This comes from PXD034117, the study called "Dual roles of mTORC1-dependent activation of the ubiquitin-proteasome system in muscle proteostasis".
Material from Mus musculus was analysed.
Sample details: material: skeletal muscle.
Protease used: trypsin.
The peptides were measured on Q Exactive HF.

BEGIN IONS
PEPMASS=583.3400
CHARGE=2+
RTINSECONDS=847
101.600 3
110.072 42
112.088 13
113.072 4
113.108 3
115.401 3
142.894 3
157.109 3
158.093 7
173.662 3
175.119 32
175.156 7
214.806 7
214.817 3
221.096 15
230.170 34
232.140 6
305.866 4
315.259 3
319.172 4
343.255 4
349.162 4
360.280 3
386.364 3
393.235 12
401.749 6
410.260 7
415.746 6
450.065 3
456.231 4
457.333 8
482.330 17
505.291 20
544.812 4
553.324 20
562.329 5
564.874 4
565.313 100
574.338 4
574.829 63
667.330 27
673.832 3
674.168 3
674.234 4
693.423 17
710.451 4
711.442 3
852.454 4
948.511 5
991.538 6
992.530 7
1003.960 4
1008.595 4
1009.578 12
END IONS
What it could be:
1) [TMT6plex]-LRPNHSGR, 0.90
Modifications: a TMT 6/10/11-plex tag on the N-terminus | Molecular formula: C46[13C]4H85N18[15N]O13 | Mass error: -2.1 ppm | Matched intensity: 49% | Bond coverage: 6 of 7 | Source protein: UPF0598 protein C8orf82 homolog (Q8VE95) | Measured neutral mass: 1164.665 Da | Residues the ladder does not order: P3-N4
Labelled peaks: 110.07 H immonium, 112.09 R-NH3 immonium, 157.11 y1-H2O, 158.09 y1-NH3, 175.12 y1, 230.17 whole tag, 232.14 y2, 315.26 a1, 319.17 y3, 343.26 b1, 349.16 int PNH, 415.75 b5-NH3 2+, 456.23 y4, 482.33 b2-NH3, 574.34 prec-H2O 2+, 574.83 prec-NH3 2+, 667.33 y6, 693.42 b4-NH3, 710.45 b4